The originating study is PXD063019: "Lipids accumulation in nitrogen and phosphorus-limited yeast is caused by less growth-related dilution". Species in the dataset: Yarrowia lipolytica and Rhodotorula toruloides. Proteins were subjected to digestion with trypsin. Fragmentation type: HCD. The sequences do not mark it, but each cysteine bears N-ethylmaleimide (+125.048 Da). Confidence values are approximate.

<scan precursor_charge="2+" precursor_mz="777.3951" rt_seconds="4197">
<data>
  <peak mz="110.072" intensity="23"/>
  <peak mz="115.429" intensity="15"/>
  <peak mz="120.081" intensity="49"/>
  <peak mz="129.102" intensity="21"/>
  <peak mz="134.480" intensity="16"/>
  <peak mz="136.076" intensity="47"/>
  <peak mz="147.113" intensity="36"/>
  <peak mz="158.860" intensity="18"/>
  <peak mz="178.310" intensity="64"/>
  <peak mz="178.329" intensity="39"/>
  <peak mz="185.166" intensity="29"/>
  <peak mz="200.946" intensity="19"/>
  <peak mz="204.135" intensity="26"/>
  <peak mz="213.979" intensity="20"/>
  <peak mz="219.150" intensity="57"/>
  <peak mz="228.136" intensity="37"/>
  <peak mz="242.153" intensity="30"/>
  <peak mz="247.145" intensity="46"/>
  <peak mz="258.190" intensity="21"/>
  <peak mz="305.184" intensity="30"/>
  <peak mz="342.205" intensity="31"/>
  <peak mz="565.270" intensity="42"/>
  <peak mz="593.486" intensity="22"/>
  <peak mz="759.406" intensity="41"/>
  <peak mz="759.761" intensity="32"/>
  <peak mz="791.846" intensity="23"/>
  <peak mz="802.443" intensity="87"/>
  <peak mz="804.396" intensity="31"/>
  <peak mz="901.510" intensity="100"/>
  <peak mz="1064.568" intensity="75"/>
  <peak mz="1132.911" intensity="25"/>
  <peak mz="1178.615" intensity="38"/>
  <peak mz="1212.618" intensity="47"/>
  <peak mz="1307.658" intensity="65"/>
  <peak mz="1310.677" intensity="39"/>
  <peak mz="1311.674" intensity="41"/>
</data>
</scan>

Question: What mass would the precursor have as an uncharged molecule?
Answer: By the relation M = (m/z − 1.00728) × 2, M is 1552.776 Da.

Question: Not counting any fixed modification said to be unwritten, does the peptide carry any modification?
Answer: None.

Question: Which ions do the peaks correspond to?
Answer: imm F (120.081); y(1)-H2O (129.102); imm Y (136.076); y(1) (147.113); y(2) (204.135); a(2) (219.150); b(2) (247.145); y(8) (802.443); y(9) (901.510); y(10) (1064.568); y(11) (1178.615); y(12) (1307.658)

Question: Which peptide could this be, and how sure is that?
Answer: VFENYVADVVVDGK 0.99

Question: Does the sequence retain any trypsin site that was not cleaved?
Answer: It has none.

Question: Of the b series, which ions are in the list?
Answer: b2.

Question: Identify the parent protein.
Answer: RHTO0S09e04764g1_1 (RHTO0S_09e04764g, A0A061BC26, Rhodotorula toruloides), residues 38 to 51; number of other genes with the same peptide: 2.

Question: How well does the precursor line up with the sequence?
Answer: Against the calculated m/z of 777.3959, the error is -1.1 ppm.